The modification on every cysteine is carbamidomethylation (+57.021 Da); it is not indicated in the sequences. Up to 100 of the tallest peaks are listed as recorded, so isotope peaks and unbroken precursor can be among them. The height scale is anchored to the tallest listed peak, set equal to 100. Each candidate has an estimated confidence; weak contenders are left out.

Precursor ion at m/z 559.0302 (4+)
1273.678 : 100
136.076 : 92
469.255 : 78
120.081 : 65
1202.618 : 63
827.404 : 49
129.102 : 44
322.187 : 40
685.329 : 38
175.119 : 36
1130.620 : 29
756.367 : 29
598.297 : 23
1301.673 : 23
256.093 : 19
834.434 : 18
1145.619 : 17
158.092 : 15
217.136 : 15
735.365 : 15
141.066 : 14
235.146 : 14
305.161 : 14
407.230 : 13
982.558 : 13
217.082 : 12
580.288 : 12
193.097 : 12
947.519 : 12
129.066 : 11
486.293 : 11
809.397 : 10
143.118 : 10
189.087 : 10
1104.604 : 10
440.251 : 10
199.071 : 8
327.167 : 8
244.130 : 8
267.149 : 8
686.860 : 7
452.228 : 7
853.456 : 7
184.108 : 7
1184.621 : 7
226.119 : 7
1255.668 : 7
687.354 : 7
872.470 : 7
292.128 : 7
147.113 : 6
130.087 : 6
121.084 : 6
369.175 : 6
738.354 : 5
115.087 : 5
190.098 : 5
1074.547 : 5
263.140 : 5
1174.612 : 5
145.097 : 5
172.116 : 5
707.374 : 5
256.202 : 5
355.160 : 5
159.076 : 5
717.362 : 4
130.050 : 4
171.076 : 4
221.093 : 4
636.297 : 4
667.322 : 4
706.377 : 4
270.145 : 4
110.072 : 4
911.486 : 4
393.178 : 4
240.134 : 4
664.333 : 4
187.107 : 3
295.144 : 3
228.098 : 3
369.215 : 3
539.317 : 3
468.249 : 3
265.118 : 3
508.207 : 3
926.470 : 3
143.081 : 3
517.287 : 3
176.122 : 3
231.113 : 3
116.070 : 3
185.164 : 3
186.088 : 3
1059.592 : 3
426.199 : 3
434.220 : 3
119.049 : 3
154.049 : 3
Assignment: none found

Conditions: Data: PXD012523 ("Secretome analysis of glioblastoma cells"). The sample was obtained from Homo sapiens. Conditions of this sample: strain: LN308 glioblastoma cell line; material: conditioned medium (secretome); medium: serum-free DMEM; extract: ethanol-precipitated proteins, tryptic digest. The sample was digested using trypsin. What were the spectra measured on? Q Exactive.